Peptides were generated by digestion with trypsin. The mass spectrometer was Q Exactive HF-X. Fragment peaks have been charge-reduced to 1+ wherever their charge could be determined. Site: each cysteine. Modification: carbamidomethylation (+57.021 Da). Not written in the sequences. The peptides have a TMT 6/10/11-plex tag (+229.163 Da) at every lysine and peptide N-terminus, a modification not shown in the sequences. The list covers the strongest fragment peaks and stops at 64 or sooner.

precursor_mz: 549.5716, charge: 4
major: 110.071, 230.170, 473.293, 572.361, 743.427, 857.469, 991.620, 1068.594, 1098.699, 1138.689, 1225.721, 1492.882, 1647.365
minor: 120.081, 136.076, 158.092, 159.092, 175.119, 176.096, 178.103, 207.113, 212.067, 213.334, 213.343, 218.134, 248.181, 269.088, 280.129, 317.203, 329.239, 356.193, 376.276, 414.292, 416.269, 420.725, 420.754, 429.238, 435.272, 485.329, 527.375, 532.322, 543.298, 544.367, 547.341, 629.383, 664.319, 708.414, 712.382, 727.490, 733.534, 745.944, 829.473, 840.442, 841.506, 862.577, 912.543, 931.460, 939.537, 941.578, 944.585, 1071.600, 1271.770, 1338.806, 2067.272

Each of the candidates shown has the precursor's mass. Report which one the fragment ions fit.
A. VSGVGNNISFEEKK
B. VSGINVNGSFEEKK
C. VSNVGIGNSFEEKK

A
b and y ions matched to peaks: 14 for A, 9 for B and 9 for C.

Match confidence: 0.99
Assigned peaks:
m/z 120.081: imm. F
m/z 230.170: intact tag
m/z 329.239: b1+
m/z 376.276: y1+
m/z 416.269: b2+
m/z 473.293: b3+
m/z 544.367: a4+
m/z 572.361: b4+
m/z 629.383: b5+
m/z 733.534: y2+
m/z 743.427: b6+
m/z 829.473: a7+
m/z 840.442: b7-NH3+
m/z 857.469: b7+
m/z 862.577: y3+
m/z 991.620: y4+
m/z 1138.689: y5+
m/z 1225.721: y6+
m/z 1338.806: y7+